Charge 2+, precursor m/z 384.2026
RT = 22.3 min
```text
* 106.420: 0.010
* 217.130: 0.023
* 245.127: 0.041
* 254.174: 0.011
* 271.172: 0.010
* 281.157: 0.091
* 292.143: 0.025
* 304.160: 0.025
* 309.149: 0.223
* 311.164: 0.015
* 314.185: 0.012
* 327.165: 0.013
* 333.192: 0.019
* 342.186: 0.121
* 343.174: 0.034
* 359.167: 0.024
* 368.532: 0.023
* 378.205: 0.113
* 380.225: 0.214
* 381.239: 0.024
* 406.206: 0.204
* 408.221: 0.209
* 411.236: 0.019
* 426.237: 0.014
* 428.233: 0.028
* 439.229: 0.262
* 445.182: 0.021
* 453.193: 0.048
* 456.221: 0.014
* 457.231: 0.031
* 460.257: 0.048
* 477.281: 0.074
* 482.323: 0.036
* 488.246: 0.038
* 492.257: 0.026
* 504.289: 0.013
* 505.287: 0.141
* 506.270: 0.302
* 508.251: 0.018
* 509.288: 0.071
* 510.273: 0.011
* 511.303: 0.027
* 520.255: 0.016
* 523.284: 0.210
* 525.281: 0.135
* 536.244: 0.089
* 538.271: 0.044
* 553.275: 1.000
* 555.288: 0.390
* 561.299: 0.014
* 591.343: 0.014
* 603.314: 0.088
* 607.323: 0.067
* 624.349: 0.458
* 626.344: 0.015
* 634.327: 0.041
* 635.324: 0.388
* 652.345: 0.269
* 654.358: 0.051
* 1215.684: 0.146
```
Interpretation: FPPPNVP (confidence 0.95)
Modifications: none | Molecular formula: C38H54N8O9 | Bonds covered: 5 of 6 | Precursor neutral mass: 766.391 Da | Specificity: one end was not made by the enzyme | Order not shown by the fragments: F1-P2
Annotation: {"426.237": "y4", "523.284": "y5", "245.127": "b2", "342.186": "b3", "439.229": "b4", "553.275": "b5", "652.345": "b6", "408.221": "y4-H2O", "506.270": "y5-NH3", "603.314": "y6-NH3", "536.244": "b5-NH3", "634.327": "b6-H2O", "635.324": "b6-NH3", "217.130": "a2", "314.185": "a3", "411.236": "a4", "525.281": "a5", "624.349": "a6", "406.206": "int(PPPN)"}

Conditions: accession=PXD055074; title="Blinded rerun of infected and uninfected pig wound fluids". The material is from Sus scrofa domesticus. The proteins were cleaved with trypsin. Acquired on timsTOF HT.